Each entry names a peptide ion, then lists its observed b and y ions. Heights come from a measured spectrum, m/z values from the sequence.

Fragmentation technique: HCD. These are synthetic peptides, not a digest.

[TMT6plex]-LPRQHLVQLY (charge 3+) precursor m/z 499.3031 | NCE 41
182.081	23	y(1)+
295.165	4	y(2)+
298.708	7	b(3)++
343.254	13	b(1)+
362.737	6	b(4)++
431.266	100	b(5)++
487.809	77	b(6)++
537.343	40	b(7)++
596.408	3	b(3)+
601.372	25	b(8)++
724.467	5	b(4)+
861.526	12	b(5)+
974.610	5	b(6)+
1073.678	3	b(7)+

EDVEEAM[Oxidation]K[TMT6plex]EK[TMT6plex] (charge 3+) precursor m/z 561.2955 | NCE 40
245.077	100	b(2)+
344.145	11	b(3)+
376.276	58	y(1)+
431.792	66	y(3)++
473.188	3	b(4)+
505.318	64	y(2)+
540.828	36	y(5)++
605.349	28	y(6)++
669.871	17	y(7)++
719.405	4	y(8)++

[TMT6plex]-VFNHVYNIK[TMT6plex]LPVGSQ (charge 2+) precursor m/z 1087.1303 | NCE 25
329.239	11	b(1)+
487.251	43	y(5)+
590.350	12	b(3)+
600.335	10	y(6)+
727.409	17	b(4)+
787.466	28	b(9)++
826.477	27	b(5)+
844.008	100	b(10)++
942.069	60	b(12)++
957.593	21	y(7)+
970.580	15	b(13)++
989.541	12	b(6)+
1014.096	29	b(14)++
1070.677	7	y(8)+
1216.668	16	b(8)+
1347.783	19	y(10)+
1446.852	7	y(11)+
1573.926	10	b(9)+
1687.010	10	b(10)+

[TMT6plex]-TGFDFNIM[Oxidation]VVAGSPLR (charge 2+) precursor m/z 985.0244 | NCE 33
175.119	26	y(1)+
288.203	1	y(2)+
331.218	29	b(1)+
385.256	19	y(3)+
388.239	17	b(2)+
472.288	20	y(4)+
529.309	16	y(5)+
535.308	19	b(3)+
600.346	19	y(6)+
650.335	100	b(4)+
699.415	20	y(7)+
797.403	10	b(5)+
798.483	9	y(8)+
911.446	30	b(6)+
945.519	7	y(9)+
1024.530	16	b(7)+
1058.603	3	y(10)+
1171.566	6	b(8)+
1270.634	3	b(9)+
1319.714	9	y(12)+
1369.702	3	b(10)+
1434.741	3	y(13)+

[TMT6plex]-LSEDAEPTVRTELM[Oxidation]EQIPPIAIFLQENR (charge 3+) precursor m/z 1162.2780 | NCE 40
175.119	26	y(1)+
289.162	31	y(2)+
343.254	60	b(1)+
418.204	6	y(3)+
430.286	15	b(2)+
546.263	9	y(4)+
559.329	14	b(3)+
649.367	12	y(11)++
659.347	9	y(5)+
664.356	6	b(10)++
674.356	75	b(4)+
714.880	2	b(11)++
745.393	23	b(5)+
779.402	14	b(12)++
806.416	19	y(6)+
835.944	9	b(13)++
874.436	73	b(6)+
909.461	3	b(14)++
919.500	14	y(7)+
971.488	4	b(7)+
973.983	4	b(15)++
990.537	25	y(8)+
1038.012	11	b(16)++
1072.536	10	b(8)+
1094.554	8	b(17)++
1103.621	12	y(9)+
1157.615	3	y(19)++
1171.604	8	b(9)+
1200.674	29	y(10)+
1297.726	100	y(11)+
1410.810	8	y(12)+
1538.869	6	y(13)+
1667.911	4	y(14)+

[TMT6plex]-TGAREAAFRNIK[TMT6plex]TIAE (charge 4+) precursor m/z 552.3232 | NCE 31
148.060	65	y(1)+
219.098	59	y(2)+
308.192	100	b(4)++
372.714	41	b(5)++
388.239	12	b(2)+
397.226	35	b(9)+++
408.232	6	b(6)++
435.240	24	b(10)+++
443.751	18	b(7)++
459.276	18	b(3)+
472.935	12	b(11)+++
509.311	18	y(7)++
517.285	12	b(8)++
660.896	12	y(9)++
696.414	12	y(10)++
731.933	35	y(11)++
796.454	47	y(12)++